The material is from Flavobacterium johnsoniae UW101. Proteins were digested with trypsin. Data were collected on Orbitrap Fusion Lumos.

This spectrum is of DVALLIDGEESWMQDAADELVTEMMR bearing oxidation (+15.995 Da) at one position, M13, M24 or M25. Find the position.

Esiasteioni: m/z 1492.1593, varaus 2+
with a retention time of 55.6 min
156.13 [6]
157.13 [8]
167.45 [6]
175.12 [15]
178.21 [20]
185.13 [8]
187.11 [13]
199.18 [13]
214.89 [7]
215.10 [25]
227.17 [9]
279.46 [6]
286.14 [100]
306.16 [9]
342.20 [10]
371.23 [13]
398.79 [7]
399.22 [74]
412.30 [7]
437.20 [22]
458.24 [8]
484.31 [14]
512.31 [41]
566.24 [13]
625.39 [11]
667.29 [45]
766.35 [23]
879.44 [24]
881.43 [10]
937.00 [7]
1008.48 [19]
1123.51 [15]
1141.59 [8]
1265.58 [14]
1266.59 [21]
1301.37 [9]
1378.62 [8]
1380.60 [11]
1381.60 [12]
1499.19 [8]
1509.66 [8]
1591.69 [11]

y5 at 667.29, y6 at 766.35 and y7 at 879.44: consistent with M13, not with M24. Localization to M13 is in line with y5 at 667.29, y6 at 766.35 and y7 at 879.44; localization to M25 is not. The modified residue is M13: DVALLIDGEESWM(+15.99)QDAADELVTEMMR.

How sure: confident, 99%
Identified fragments: {"157.13": "int AL-CO", "175.12": "y1", "185.13": "int AL", "187.11": "a2", "199.18": "int LL-CO", "215.10": "b2", "227.17": "int LL", "286.14": "b3", "306.16": "y2", "342.20": "int LID", "371.23": "a4", "399.22": "b4", "437.20": "y3", "484.31": "a5", "512.31": "b5", "566.24": "y4", "625.39": "b6", "667.29": "y5", "766.35": "y6", "879.44": "y7", "1008.48": "y8", "1123.51": "y9", "1265.58": "y11", "1266.59": "y11 13C", "1380.60": "y12", "1381.60": "y12 13C", "1591.69": "y14-CH4SO"}